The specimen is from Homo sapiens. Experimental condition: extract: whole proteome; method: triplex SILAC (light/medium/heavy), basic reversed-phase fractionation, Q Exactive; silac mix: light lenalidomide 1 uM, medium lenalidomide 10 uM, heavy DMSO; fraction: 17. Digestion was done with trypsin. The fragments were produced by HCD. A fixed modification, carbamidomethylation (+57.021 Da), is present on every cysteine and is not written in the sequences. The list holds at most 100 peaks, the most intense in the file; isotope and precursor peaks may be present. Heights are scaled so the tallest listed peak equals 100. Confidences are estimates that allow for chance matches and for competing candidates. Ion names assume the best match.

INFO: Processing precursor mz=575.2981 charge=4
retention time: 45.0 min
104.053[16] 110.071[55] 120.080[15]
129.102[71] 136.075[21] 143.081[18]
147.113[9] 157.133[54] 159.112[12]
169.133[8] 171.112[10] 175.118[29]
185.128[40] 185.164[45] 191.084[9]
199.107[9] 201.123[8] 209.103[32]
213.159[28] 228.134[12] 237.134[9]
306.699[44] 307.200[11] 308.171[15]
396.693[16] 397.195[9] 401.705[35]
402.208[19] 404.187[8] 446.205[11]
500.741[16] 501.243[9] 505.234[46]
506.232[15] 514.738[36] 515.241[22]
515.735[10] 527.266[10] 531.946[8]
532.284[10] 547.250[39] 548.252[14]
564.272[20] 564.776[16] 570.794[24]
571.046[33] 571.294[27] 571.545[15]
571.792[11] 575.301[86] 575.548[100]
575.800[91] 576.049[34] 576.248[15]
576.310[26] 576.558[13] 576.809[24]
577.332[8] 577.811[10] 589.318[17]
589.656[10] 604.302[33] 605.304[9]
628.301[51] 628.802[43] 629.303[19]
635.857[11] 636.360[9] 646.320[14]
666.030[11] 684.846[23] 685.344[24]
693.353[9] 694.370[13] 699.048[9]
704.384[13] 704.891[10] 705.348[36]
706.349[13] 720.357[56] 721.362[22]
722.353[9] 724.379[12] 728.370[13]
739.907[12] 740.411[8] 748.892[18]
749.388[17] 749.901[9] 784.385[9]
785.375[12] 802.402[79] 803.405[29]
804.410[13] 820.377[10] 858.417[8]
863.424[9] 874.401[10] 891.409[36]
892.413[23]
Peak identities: immonium M = 104.053; immonium H = 110.071; immonium F = 120.080; internal PT-CO = 171.112; y1 = 175.118; a2 = 191.084; internal PT = 199.107; internal TV = 201.123; internal AH = 209.103; internal VQ = 228.134; internal HV = 237.134; internal AHV = 308.171; y7^2 = 401.705; y7^2 iso1 = 402.208; y3 = 404.187; b8^2 = 446.205; y4 = 505.234; b9^2 = 514.738; b9^2 iso1 = 515.241; b14^3 = 531.946; b14^3 iso1 = 532.284; b10^2 = 564.272; b10^2 iso1 = 564.776; precursor-H2O^4 = 570.794; precursor-NH3^4 = 571.046; precursor-NH3^4 iso1 = 571.294; precursor-NH3^4 iso2 = 571.545; precursor-NH3^4 iso3 = 571.792; precursor^4 = 575.301; precursor^4 iso1 = 575.548; precursor^4 iso2 = 575.800; precursor^4 iso3 = 576.049; y5 = 604.302; y5 iso1 = 605.304; b11^2 = 628.301; b11^2 iso1 = 628.802; b11^2 iso2 = 629.303; y11^2 = 635.857; y11^2 iso1 = 636.360; b12^2 = 684.846; b12^2 iso1 = 685.344; y12^2 = 704.384; y12^2 iso1 = 704.891; y6 = 705.348; y6 iso1 = 706.349; y13^2 = 739.907; y13^2 iso1 = 740.411; b13^2 = 748.892; b13^2 iso1 = 749.388; y7-H2O = 784.385; y7-NH3 = 785.375; y7 = 802.402; y7 iso1 = 803.405; y7 iso2 = 804.410; b7 = 820.377; b8 = 891.409; b8 iso1 = 892.413
Assignment: SMSRNPFAHVQLKPTVTNDR
Estimated confidence: confident
Formula: C98H160N32O30S; Monoisotopic mass: 2297.1699 Da; Mass error: -2.9 ppm; Cleavages seen: 12 of 19; Taxon: Homo sapiens